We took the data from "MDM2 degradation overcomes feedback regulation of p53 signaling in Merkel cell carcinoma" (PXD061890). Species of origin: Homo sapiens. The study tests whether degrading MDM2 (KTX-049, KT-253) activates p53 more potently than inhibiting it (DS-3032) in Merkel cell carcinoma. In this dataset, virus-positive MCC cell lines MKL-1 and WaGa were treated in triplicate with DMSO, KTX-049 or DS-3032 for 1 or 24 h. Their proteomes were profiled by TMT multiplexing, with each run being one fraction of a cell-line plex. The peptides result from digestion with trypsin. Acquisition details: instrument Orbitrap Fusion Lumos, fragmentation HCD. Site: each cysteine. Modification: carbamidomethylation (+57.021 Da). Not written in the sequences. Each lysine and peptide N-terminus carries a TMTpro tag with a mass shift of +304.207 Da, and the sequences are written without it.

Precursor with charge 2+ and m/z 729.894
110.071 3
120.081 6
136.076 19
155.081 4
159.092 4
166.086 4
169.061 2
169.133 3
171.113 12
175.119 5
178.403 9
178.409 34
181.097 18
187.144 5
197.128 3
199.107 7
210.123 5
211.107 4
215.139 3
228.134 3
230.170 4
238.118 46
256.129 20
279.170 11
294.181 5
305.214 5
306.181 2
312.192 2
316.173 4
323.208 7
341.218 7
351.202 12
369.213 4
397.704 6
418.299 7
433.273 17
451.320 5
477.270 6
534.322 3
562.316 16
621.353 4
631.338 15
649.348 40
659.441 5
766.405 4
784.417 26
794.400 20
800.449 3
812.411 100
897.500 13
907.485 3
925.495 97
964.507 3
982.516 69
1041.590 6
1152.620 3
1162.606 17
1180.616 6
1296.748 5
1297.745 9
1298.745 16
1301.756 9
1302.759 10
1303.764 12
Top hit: QESYLGPTLF - confident
Calculated mass: 1457.7727 Da; Cleavages seen: 8 of 9; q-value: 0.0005; Protein's organism: Homo sapiens; Cleavage: one end was not made by the enzyme
Assignments: 166.09 y1; 279.17 y2; 477.27 y4; 433.27 b1; 562.32 b2; 649.35 b3; 812.41 b4; 925.50 b5; 982.52 b6; 1180.62 b8; 631.34 b3-H2O; 794.40 b4-H2O; 907.49 b5-H2O; 964.51 b6-H2O; 1162.61 b8-H2O; 534.32 a2; 621.35 a3; 784.42 a4; 897.50 a5; 1152.62 a8; 155.08 int. GP; 171.11 int. LG; 181.10 int. PT-H2O; 187.14 int. TL-CO; 197.13 int. TL-H2O; 199.11 int. PT; 215.14 int. TL; 238.12 int. GPT-H2O; 256.13 int. GPT; 294.18 int. PTL-H2O; 312.19 int. PTL; 369.21 int. LGPT; 120.08 F immonium; 136.08 Y immonium; 305.21 cleaved tag